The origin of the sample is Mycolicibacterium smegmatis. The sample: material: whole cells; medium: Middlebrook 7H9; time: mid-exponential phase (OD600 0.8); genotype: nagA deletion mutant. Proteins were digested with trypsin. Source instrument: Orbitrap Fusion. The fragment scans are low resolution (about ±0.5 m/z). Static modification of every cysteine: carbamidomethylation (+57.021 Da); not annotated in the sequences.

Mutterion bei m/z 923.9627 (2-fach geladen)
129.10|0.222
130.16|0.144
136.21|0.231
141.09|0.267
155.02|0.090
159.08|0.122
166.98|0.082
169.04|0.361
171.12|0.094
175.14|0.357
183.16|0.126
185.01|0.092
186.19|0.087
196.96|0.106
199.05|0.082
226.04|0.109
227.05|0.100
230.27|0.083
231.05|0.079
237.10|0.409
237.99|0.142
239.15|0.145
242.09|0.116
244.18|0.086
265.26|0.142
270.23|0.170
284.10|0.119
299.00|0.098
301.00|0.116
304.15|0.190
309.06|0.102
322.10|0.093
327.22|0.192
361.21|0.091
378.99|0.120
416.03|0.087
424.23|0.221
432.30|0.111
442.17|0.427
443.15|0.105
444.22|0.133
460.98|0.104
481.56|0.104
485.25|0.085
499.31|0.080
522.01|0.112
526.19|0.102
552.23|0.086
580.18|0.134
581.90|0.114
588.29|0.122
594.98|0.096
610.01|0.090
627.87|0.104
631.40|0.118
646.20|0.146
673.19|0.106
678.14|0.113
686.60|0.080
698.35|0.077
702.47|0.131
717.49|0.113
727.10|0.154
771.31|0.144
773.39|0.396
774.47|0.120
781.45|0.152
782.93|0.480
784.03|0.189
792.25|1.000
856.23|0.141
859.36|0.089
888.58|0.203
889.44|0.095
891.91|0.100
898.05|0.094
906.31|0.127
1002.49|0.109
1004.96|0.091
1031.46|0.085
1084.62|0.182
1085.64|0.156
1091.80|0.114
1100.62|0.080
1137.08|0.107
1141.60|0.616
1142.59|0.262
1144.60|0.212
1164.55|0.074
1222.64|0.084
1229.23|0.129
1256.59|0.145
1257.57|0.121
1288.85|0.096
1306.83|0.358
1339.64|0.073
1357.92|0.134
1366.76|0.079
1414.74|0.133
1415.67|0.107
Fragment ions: 136.21 imm. Y; 175.14 y1; 237.10 a2; 265.26 b2; 304.15 y2; 631.40 y5; 702.47 y6; 773.39 y7; 774.47 y7 isotope; 782.93 y16-H2O++; 792.25 y16++; 888.58 y8; 889.44 y8 isotope; 1084.62 y10; 1085.64 y10 isotope; 1141.60 y11; 1142.59 y11 isotope; 1256.59 y12; 1257.57 y12 isotope; 1339.64 y13-H2O; 1414.74 y14; 1415.67 y14 isotope
Peptide call: TYPAGTDGPVDAATLIER
Confidence in the match: very strong
Molecular formula: C80H127N21O29
Precursor error: -0.0 ppm
Share of listed intensity explained: 37%
Source protein: Glucose-6-phosphate 1-dehydrogenase (zwf, A0QP90)
Location: 468-485
Taxon: Mycolicibacterium smegmatis
Precursor neutral mass: 1845.911 Da
Residues the ladder does not order: T1-Y2, P3-A4, G5-T6, P9-V10, T14-I16